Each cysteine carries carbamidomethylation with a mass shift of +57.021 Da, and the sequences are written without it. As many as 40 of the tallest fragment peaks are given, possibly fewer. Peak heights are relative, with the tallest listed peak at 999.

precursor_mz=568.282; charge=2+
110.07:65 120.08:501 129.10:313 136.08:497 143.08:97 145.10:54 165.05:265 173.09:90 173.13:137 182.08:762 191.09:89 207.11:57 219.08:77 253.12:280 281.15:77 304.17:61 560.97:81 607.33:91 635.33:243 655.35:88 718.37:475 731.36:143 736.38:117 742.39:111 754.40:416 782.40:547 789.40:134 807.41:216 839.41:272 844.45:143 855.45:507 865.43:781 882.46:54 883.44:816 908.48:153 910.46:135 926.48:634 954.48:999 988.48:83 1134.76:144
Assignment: FPRSFFTAY (near certain)
Mods: none
Calculated mass: 1134.5498 Da
Matched intensity: 69%
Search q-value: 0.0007
Protein: Fructosamine-3-kinase (FN3K, Q9H479)
Position in protein: 255-263
Stretches of unproven order: P2-F5
Fragment annotation: {"b8": 954.48, "b7": 883.44, "b7-H2O": 865.43, "y1": 182.08, "a8": 926.48, "b6": 782.40, "a7": 855.45, "imm F": 120.08, "imm Y": 136.08, "a6": 754.40, "y2": 253.12, "b5": 635.33, "PRSFFT internal": 736.38, "a5": 607.33, "TA internal": 173.09, "y8": 988.48, "TA-CO internal": 145.10}

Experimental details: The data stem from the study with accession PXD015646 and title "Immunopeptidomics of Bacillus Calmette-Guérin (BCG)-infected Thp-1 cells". The study looks for mycobacterial peptides presented by HLA molecules on THP-1 macrophages infected with BCG, to find new tuberculosis vaccine antigens. HLA class I (W6/32) peptides were eluted from infected cells under several conditions (live or heat-killed BCG, with or without IFN-gamma plus anti-IL10, harvested at 1 or 7 days). Each sample was split into two HPLC fraction pools. A protease was not used on the sample before the peptides were measured. Spectrometer: Orbitrap Fusion Lumos.